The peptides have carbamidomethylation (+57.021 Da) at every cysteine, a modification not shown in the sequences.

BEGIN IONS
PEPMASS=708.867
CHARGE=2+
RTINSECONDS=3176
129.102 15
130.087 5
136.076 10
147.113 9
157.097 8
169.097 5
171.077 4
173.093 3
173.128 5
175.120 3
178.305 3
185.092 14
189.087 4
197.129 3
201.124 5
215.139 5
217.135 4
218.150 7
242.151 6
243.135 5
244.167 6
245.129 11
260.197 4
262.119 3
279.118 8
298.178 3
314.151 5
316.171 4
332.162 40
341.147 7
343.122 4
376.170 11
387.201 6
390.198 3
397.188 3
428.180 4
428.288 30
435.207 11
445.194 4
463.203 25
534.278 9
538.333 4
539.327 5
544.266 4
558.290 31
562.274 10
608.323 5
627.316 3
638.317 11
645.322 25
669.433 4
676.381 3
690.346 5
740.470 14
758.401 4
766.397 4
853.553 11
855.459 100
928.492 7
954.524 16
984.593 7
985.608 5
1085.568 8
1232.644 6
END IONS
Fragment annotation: 147.113 [y1 +K], 218.150 [y2 +A], 390.198 [y4 +GD], 558.290 [y6 +PA], 645.322 [y7 +S], 758.401 [y8 +I], 855.459 [y9 +P], 954.524 [y10 +V], 1085.568 [y11 +M], 1232.644 [y12 +F], 185.092 [b2 +SP], 332.162 [b3 +F], 463.203 [b4 +M], 562.274 [b5 +V], 129.102 [y1-H2O], 130.087 [y1-NH3], 201.124 [y2-NH3], 627.316 [y7-H2O], 534.278 [y11-H2O^2], 314.151 [b3-H2O], 445.194 [b4-H2O], 544.266 [b5-H2O], 157.097 [a2], 435.207 [a4], 169.097 [internal-PA], 197.129 [internal-VP], 217.135 [internal-PF-CO], 245.129 [internal-PF], 279.118 [internal-FM], 298.178 [internal-PIS], 341.147 [internal-PAGD], 376.170 [internal-PFM]
What it could be:
* SPFMVPISPAGDAK (confidence 99%)
PTMs: none
Cleavages seen: 10 of 13

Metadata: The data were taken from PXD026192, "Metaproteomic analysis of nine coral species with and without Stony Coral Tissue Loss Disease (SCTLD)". Coral skeleton with tissue was lysed in 5% SDS by brushing and tip sonication, then reduced (DTT), alkylated (CAA) and trypsin-digested on micro S-traps; label-free bottom-up LC-MS/MS on an Orbitrap Fusion Lumos. Sample details: organism: Diploria labyrinthiformis; material: coral nubbin (tissue with skeleton). Protein digestion was performed with trypsin. Mass spectrometer used: Orbitrap Fusion Lumos.